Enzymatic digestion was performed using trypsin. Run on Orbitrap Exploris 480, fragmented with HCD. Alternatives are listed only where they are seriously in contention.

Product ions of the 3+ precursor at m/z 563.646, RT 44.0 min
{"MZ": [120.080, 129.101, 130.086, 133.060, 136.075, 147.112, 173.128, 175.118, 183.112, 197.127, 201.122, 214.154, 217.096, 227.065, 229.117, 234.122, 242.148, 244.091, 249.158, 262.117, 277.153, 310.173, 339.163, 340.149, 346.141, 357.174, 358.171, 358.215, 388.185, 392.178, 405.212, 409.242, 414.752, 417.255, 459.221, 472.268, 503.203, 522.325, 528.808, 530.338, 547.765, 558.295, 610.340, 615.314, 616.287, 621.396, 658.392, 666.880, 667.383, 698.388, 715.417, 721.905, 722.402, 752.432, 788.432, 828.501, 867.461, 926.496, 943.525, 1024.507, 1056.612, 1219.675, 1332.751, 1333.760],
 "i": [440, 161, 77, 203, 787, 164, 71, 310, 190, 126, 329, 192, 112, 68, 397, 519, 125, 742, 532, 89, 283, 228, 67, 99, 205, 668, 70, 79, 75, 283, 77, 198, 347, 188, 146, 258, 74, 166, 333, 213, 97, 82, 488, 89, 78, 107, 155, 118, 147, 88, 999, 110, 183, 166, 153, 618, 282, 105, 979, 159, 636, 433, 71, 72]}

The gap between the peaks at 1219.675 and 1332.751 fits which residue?
Delta = 113.076; match: leucine or isoleucine (L/I) (residue mass 113.084).

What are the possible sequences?
IDQLYLDLGQINKR (confident, 99%)

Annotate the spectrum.
136.075 Imm-Y | 175.118 y1 | 201.122 a2 | 214.154 int QL-CO | 229.117 b2 | 242.148 int QL | 244.091 int DQ | 249.158 int LY-CO | 277.153 int LY | 339.163 b3-H2O | 340.149 b3-NH3 | 357.174 b3 | 358.215 y6^2 | 392.178 int YLD | 405.212 int QLY | 414.752 y7^2 | 417.255 y3 | 472.268 y8^2 | 528.808 y9^2 | 530.338 y4 | 610.340 y10^2 | 615.314 b5-H2O | 616.287 b5-NH3 | 658.392 y5 | 666.880 y11^2 | 667.383 y11^2 M+1 | 698.388 y6-NH3 | 715.417 y6 | 721.905 y12-H2O^2 | 722.402 y12-NH3^2 | 788.432 y13^2 | 828.501 y7 | 926.496 y8-NH3 | 943.525 y8 | 1056.612 y9 | 1219.675 y10 | 1332.751 y11 | 1333.760 y11 M+1

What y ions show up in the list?
y1, y3, y4, y5, y6, y7, y8, y9, y10, y11 and y13.